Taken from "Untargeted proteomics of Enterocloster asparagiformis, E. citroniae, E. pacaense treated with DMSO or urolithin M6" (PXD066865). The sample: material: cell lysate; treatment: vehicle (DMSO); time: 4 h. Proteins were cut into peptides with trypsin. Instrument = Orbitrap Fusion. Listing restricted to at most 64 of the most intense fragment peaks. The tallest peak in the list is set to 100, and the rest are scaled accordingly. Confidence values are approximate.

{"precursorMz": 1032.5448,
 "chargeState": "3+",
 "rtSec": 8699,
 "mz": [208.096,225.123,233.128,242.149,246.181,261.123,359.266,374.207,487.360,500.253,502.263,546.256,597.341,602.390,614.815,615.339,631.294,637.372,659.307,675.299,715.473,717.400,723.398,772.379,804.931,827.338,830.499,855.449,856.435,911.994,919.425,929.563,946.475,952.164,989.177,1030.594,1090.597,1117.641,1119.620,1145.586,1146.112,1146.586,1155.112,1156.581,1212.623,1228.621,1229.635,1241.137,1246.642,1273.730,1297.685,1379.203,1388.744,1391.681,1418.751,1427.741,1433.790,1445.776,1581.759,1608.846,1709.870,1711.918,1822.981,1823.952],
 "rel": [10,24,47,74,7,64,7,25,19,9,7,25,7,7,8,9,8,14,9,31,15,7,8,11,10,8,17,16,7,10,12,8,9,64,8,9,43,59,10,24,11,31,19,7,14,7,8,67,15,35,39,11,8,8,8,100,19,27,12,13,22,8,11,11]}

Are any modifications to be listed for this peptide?
No, none to report.

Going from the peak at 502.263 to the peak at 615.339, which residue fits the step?
gap=113.076; residue=leucine or isoleucine (L/I); residue mass=113.084

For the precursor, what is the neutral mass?
(m/z − 1.00728) × 3 = 3094.613 Da.

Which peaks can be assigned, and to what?
225.123	b2-NH3
233.128	int. PY-CO
242.149	b2
246.181	y2
261.123	int. PY
359.266	y3
374.207	int. PYI
487.360	y4
502.263	b4
546.256	int. PYIGD
597.341	b5-H2O
602.390	y5
615.339	b5
637.372	y12^2
675.299	int. PYIGDE
715.473	y6
723.398	y14^2
804.931	y15^2
830.499	y7
855.449	y16^2
911.994	y17^2
929.563	y8
952.164	y26^3
1030.594	y9
1090.597	y20^2
1117.641	y10
1146.112	y21-H2O^2
1146.586	y21-NH3^2
1155.112	y21^2
1212.623	y22^2
1241.137	y23^2
1273.730	y12
1297.685	y24^2
1379.203	y25^2
1388.744	y13
1418.751	y26-H2O^2
1427.741	y26^2
1445.776	y14
1608.846	y15
1709.870	y16
1822.981	y17

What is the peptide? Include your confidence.
IQPYIGDEPFLLTYGDGVSTVDLDKLVK
Reliability: very high, 99%
Could also be: none found